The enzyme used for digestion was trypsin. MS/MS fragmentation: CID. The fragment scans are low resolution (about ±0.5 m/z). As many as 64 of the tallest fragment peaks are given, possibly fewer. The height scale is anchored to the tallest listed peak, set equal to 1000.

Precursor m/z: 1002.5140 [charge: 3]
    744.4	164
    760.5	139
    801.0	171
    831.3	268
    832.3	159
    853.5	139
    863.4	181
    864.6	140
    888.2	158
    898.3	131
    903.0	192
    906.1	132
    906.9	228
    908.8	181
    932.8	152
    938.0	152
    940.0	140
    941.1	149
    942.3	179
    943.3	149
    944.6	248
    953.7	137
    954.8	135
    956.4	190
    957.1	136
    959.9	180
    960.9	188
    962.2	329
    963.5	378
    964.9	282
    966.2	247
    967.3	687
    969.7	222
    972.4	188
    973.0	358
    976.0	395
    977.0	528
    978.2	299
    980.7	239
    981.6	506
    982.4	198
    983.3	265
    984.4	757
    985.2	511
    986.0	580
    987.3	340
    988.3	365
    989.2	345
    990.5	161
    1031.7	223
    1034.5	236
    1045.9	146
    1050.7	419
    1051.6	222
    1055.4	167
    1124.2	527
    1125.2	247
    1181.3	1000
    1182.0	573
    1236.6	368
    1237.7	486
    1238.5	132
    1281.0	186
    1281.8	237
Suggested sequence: EADESLNFEEQILEAAK(+57.02)SIAAATSALVK
P(correct): 20%
Other contenders: EADESLNFEEQILE(+57.02)AAKSIAAATSALVK [15%]; anything else [65%]
Measured neutral mass: 3004.520 Da
Explained peaks, assuming the first: 760.5 [y8] | 801.0 [y16^2] | 831.3 [y9] | 832.3 [y9+i] | 944.6 [y10] | 986.0 [y19^2] | 988.3 [b17^2] | 1031.7 [y11 or b18^2] | 1050.7 [y20^2] | 1124.2 [y21^2] | 1181.3 [y22^2] | 1237.7 [y23^2]